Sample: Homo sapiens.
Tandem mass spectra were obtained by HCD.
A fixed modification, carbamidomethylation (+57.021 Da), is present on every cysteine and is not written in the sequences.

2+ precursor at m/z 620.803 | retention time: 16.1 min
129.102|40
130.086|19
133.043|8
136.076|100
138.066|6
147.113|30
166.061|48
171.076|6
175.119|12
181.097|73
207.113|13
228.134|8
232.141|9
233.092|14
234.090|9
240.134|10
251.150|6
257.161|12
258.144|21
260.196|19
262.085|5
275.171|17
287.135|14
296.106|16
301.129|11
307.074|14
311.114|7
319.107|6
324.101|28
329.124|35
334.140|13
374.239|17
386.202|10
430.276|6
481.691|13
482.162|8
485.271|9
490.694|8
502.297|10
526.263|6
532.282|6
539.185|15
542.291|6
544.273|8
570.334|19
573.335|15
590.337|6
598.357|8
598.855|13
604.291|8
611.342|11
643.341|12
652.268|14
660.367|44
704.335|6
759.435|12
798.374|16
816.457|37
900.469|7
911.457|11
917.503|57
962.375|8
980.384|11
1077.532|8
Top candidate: YCTGVSAQVQK (very strong, 99%)
PTMs: only the fixed ones
Calculated monoisotopic mass: 1239.5918 Da
Intensity explained: 53%
Protein: Calpain-1 catalytic subunit (CAPN1, P07384)
Protein's organism: Homo sapiens
Observed mass: 1239.591 Da
Order taken from the database: none
Fragment matches: {"imm(Y)": 136.076, "y9": 917.503, "y6": 660.367, "y1-H2O": 129.102, "y8": 816.457, "y1": 147.113, "b2": 324.101, "y2-NH3": 258.144, "y1-NH3": 130.086, "y3": 374.239, "y2": 275.171, "a2": 296.106, "y5": 573.335, "int(SAQ)": 287.135, "y2-H2O": 257.161, "y7": 759.435, "y6-NH3": 643.341, "y4": 502.297, "int(VSAQ)": 386.202, "y4-NH3": 485.271, "int(CT-CO)": 234.090, "int(QV)": 228.134, "imm(C(cam))": 133.043, "y10": 1077.532, "y9-NH3": 900.469, "int(CTG)": 319.107, "int(CT)": 262.085}